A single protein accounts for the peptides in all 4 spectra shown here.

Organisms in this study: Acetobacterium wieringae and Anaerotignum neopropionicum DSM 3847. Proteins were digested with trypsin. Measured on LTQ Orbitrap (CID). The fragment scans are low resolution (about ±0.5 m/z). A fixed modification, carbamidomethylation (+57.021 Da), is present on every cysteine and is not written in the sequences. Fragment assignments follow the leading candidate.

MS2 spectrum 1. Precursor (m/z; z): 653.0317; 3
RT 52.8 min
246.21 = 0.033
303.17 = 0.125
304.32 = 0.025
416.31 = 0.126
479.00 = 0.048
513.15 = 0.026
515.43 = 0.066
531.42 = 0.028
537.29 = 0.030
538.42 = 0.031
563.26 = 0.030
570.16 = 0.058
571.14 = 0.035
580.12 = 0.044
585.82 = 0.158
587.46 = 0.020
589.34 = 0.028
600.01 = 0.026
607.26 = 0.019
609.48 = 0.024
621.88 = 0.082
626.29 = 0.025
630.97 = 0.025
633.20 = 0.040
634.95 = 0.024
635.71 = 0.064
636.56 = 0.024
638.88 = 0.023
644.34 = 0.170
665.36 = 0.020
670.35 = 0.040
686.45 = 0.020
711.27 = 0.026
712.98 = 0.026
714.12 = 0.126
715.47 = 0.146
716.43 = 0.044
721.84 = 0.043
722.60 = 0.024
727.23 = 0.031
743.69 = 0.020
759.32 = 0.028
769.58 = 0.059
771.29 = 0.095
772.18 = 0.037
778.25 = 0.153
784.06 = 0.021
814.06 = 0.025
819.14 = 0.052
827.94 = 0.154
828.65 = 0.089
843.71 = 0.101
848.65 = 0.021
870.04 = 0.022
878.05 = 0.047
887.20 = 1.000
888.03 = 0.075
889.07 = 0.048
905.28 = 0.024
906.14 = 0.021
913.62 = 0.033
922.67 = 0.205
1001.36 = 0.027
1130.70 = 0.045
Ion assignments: y2 246.21, y3 303.17, y4 416.31, y5 515.43, y7 715.47, y8 828.65, y9²⁺ 479.00, y11²⁺ 600.01, y13²⁺ 714.12, y14²⁺ 778.25, y15²⁺ 843.71, y16²⁺ 887.20, y17²⁺ 922.67, b5 531.42, b7 759.32, b11²⁺ 621.88, b14²⁺ 771.29, b15²⁺ 827.94, y16-H2O³⁺ 585.82, y6 or b6 644.34, y7+i 716.43
Peptide candidates:
1) IASMQIDIEKIAEVIGAR [0.99]

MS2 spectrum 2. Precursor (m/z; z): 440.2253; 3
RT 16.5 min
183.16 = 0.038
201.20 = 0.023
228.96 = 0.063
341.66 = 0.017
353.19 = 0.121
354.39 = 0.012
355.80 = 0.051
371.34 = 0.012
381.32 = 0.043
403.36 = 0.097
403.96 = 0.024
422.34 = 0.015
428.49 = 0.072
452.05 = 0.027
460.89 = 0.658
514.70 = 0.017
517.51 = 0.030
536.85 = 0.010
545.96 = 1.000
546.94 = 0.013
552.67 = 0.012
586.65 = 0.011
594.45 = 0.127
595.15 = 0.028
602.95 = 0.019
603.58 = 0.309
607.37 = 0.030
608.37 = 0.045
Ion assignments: y6²⁺ 353.19, y7²⁺ 403.36, y8²⁺ 460.89, y10²⁺ 545.96, y11²⁺ 603.58, b2 228.96, y11-H2O²⁺ 594.45
Peptide candidates:
1) LDGLDTNETGKR [0.99]

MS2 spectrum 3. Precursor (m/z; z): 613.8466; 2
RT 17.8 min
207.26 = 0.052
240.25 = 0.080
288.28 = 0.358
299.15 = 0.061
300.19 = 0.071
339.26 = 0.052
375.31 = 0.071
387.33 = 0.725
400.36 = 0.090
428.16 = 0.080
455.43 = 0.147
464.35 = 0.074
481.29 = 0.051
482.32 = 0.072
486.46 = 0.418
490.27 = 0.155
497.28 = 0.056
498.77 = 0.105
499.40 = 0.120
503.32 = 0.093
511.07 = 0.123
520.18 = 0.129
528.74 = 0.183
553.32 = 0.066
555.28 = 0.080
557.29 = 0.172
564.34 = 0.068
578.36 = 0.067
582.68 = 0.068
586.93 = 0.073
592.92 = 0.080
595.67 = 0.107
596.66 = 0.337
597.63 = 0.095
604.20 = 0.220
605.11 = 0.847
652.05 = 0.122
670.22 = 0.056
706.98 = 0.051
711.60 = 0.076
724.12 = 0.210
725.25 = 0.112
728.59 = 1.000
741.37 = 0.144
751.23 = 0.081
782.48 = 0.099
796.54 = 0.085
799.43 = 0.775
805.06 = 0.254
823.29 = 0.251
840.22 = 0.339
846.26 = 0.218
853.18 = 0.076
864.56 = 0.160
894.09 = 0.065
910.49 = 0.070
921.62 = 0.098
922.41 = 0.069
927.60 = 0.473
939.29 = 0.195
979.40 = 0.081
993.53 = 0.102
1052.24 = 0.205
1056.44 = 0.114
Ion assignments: y2 288.28, y3 387.33, y4 486.46, y5 557.29, y7 728.59, y8 799.43, y9 927.60, y9²⁺ 464.35, y10 1056.44, y10²⁺ 528.74, y11²⁺ 564.34, b3 300.19, b4 428.16, b5 499.40, b7 670.22, b8 741.37, b9 840.22, y8-NH3 782.48, y9-NH3 910.49, b5-H2O 481.29, b5-NH3 482.32, b9-NH3 823.29, b10-H2O 921.62, y8²⁺ or a4 400.36, prec-H2O²⁺ 605.11
Peptide candidates:
1) VAEQANGAVVLR [0.99]

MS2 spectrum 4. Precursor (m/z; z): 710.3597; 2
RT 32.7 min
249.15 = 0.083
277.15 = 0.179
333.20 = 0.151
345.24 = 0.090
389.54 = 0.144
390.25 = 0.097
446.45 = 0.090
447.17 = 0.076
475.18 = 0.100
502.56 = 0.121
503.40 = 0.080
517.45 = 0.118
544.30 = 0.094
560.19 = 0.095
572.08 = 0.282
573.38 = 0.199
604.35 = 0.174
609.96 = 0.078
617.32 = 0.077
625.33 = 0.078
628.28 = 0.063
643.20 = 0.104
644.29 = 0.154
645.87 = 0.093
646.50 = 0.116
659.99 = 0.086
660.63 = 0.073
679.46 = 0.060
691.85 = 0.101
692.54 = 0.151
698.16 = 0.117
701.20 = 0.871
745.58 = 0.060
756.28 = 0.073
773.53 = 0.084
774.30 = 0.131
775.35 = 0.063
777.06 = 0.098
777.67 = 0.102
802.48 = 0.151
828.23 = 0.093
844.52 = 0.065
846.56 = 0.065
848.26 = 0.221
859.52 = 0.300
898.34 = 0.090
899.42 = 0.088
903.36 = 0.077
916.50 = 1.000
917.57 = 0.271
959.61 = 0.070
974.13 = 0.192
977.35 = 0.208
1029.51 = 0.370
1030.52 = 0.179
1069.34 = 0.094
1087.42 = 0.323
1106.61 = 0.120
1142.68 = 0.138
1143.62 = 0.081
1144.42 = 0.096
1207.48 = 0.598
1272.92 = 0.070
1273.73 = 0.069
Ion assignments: y3 333.20, y5 517.45, y6 646.50, y7 777.06, y8 848.26, y9 977.35, y10 1106.61, y11 1207.48, y11²⁺ 604.35, y12²⁺ 660.63, b5 572.08, b6 643.20, b7 774.30, b8 903.36, b10 1087.42, b11 1144.42, y6-H2O 628.28, b6-H2O 625.33, b7-H2O 756.28, b10-H2O 1069.34, a5 544.30, prec-H2O²⁺ 701.20, b7+i 775.35
Peptide candidates:
1) VITEEAMEALGEK [0.99]

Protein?
Polyribonucleotide nucleotidyltransferase (pnp, A0A136WDG9, Anaerotignum neopropionicum).

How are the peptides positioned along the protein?
VAEQANGAVVLR (21-32), VITEEAMEALGEK (271-283), LDGLDTNETGKR (370-381), IASMQIDIEKIAEVIGAR (564-581).

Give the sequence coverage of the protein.
55 of 715 residues covered (8%).